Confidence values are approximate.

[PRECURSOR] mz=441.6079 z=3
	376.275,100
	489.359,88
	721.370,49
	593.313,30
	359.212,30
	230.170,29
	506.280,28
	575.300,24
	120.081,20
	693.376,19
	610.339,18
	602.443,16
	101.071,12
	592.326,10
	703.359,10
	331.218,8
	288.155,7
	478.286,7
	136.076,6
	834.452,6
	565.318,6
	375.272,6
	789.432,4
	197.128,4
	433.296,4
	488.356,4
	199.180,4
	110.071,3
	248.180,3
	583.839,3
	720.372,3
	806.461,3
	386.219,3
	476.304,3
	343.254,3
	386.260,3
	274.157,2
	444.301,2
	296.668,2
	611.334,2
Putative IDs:
- (tmt)-EFSQIIK(tmt) | 99%
PTMs: a TMT 6/10/11-plex tag on the N-terminus and a TMT 6/10/11-plex tag on K7
Molecular formula: C56[13C]8H105N11[15N]2O16
Theoretical neutral mass: 1321.8011 Da
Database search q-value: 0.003
Precursor neutral mass: 1321.802 Da
Residues the ladder does not order: none
Peak labels:
101.071,imm. Q
120.081,imm. F
230.170,cleaved tag
331.218,a1
359.212,b1
376.275,y1
478.286,a2
489.359,y2
506.280,b2
565.318,a3
575.300,b3-18
593.313,b3
602.443,y3
693.376,a4
703.359,b4-18
721.370,b4
806.461,a5
834.452,b5

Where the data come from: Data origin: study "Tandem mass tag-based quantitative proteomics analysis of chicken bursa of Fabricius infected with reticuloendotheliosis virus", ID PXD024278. Source species: Gallus gallus. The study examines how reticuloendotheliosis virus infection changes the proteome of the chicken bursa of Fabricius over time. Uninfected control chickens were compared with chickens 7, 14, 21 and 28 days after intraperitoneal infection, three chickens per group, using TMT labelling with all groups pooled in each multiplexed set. The protease here was trypsin. Instrument: Q Exactive Plus, HCD.